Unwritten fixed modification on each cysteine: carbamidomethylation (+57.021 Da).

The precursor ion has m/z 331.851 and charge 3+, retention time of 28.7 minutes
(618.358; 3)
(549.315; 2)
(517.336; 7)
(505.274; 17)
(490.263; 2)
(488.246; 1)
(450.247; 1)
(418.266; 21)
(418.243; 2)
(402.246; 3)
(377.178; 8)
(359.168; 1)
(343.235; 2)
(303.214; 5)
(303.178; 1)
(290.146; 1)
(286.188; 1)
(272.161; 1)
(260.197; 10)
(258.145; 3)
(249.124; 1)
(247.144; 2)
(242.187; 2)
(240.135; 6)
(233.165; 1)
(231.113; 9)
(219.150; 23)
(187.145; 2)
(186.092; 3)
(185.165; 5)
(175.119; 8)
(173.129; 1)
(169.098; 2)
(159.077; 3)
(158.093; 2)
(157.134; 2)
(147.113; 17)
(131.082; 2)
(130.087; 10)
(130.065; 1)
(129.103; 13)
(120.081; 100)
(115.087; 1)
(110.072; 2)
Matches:
1) EFVISDRK, probability 99%
Chemical formula: C44H72N12O14; Calculated mass: 992.5291 Da; Intensity explained: 63%; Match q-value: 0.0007; Protein's organism: Mus musculus; Neutral mass: 992.531 Da
Fragment annotation: y1 = 147.11, y2 = 303.21, y3 = 418.24, y4 = 505.27, y5 = 618.36, y1-H2O = 129.10, y1-NH3 = 130.09, y2-NH3 = 286.19, y4-NH3 = 488.25, a2 = 249.12, int. FV-CO = 219.15, int. FV = 247.14, int. SDR = 359.17, imm. F = 120.08

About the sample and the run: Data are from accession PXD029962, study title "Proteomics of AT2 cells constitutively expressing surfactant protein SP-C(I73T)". Taxonomy: Mus musculus. Proteolysis: trypsin. The spectra come from Q Exactive HF, and fragmentation was by HCD.